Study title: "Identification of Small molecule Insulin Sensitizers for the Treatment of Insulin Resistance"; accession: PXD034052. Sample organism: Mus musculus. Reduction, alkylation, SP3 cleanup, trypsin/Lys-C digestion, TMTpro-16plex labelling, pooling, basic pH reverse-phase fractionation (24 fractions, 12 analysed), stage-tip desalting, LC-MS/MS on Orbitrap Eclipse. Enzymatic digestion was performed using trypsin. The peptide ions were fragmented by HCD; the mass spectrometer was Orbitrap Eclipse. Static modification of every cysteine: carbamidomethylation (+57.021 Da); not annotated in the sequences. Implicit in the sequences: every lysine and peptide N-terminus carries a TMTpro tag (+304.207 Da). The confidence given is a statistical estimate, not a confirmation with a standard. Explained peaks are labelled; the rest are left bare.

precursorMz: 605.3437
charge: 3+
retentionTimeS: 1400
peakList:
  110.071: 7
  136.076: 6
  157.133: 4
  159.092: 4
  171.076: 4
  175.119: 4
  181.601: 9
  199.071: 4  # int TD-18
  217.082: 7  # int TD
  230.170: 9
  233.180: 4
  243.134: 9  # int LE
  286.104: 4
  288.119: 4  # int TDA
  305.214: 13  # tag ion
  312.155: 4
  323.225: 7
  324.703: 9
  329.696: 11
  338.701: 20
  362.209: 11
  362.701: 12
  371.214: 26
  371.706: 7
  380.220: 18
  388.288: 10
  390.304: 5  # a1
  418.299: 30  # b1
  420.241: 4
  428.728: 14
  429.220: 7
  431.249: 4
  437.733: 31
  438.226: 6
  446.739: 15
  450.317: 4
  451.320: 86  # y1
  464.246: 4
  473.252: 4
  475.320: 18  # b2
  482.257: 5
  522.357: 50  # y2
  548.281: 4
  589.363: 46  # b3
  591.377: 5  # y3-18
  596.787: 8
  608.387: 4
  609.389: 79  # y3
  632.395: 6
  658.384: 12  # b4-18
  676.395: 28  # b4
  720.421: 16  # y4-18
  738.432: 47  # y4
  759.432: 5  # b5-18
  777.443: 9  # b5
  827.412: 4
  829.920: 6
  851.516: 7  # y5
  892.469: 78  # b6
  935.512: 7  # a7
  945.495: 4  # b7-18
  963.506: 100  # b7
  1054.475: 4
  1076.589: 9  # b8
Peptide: LGNSTDALESAK - secure, 99%
Calculated monoisotopic mass: 1813.0078 Da
Matched intensity: 68%
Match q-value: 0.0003
Stretches of unproven order: none